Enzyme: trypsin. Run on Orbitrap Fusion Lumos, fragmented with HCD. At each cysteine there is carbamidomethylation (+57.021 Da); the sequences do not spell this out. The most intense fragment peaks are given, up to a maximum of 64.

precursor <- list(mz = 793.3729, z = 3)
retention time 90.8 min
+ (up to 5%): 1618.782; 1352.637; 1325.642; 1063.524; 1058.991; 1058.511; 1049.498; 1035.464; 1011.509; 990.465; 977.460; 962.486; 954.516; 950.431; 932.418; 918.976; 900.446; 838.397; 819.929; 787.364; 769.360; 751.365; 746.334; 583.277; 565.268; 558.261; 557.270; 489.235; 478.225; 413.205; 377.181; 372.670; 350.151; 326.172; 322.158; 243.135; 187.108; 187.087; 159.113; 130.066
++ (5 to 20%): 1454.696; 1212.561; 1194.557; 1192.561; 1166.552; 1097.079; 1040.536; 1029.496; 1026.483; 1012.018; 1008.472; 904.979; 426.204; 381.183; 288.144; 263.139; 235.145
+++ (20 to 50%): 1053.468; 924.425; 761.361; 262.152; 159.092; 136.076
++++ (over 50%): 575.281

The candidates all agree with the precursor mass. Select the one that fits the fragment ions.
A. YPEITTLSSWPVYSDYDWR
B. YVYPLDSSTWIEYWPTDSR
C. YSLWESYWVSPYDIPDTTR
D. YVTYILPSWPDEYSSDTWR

YVYPLDSSTWIEYWPTDSR, labeled B. b and y ions matched: 0 for A, 19 for B, 0 for C and 1 for D.

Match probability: 99%
Peak annotations:
Imm-Y	136.076
Imm-W	159.092
a2	235.145
int IE	243.135
y2	262.152
b2	263.139
y5++	288.144
int YW-CO	322.158
int PLD	326.172
int YW	350.151
y6-NH3++	372.670
y3	377.181
y6++	381.183
int PLDS	413.205
b3	426.204
y4	478.225
int YPLD	489.235
y5-H2O	557.270
y5-NH3	558.261
y5	575.281
b6	751.365
y6	761.361
parent-H2O+++	787.364
b7	838.397
y7	924.425
b9-H2O	1008.472
b9	1026.483
y8-H2O	1035.464
y8	1053.468
y9	1166.552
b10-H2O	1194.557
b10	1212.561
b11	1325.642
y10	1352.637
b12	1454.696